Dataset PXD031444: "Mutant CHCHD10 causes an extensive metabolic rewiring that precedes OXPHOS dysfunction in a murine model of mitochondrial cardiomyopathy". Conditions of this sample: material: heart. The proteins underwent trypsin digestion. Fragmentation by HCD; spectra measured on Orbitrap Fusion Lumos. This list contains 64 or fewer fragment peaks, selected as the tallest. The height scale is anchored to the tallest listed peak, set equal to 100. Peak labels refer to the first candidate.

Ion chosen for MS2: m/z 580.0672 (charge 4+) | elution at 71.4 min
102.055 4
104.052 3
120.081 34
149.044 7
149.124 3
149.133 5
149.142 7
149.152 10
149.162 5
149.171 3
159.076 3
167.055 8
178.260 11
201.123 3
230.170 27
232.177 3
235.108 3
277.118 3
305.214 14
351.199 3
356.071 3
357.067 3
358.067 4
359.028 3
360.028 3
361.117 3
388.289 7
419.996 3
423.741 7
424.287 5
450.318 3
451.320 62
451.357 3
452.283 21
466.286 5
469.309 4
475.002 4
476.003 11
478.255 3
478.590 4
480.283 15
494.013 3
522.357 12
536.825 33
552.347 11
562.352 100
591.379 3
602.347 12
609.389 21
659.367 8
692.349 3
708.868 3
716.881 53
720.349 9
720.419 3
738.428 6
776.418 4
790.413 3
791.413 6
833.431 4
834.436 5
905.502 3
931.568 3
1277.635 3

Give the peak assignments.
- y1, 451.320
- y2, 522.357
- y3, 609.389
- y4, 738.428
- b5++, 423.741
- b6++, 480.283
- b7++, 536.825
- b8++, 602.347
- b9++, 659.367
- b10++, 716.881
- b11++, 790.413
- y3-H2O, 591.379
- y4-H2O, 720.419
- y11-H2O++, 791.413
- b4-NH3++, 351.199
- internal SA, 159.076
- internal FE, 277.118
- internal MND, 361.117
- immonium E, 102.055
- immonium M, 104.052
- immonium F, 120.081
- cleaved tag, 305.214

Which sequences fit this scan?
(+304.21)-RGEAQLLMNDFESAK(+304.21) (very high, 99%)